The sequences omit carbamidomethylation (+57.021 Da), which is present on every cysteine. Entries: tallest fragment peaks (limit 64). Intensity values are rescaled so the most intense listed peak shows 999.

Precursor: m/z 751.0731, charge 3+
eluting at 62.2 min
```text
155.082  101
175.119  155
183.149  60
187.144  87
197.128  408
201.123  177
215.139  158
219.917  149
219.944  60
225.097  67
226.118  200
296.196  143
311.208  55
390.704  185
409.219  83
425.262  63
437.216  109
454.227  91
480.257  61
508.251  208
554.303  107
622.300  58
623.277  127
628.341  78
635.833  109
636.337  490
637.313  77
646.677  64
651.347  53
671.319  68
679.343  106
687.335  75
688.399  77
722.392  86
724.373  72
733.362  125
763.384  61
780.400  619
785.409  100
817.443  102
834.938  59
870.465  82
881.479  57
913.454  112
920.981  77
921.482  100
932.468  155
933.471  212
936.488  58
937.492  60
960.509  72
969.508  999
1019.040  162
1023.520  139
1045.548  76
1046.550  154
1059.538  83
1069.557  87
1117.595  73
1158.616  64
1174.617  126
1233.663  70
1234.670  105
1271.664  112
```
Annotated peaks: no ion series assigned
Assignment: unassigned

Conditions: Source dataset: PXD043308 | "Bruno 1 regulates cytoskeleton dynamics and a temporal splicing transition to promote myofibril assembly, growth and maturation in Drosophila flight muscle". Taxonomy: Drosophila melanogaster. Sample details: material: flight muscle. Digested with trypsin. Fragmentation was carried out by HCD, with Q Exactive HF as the instrument.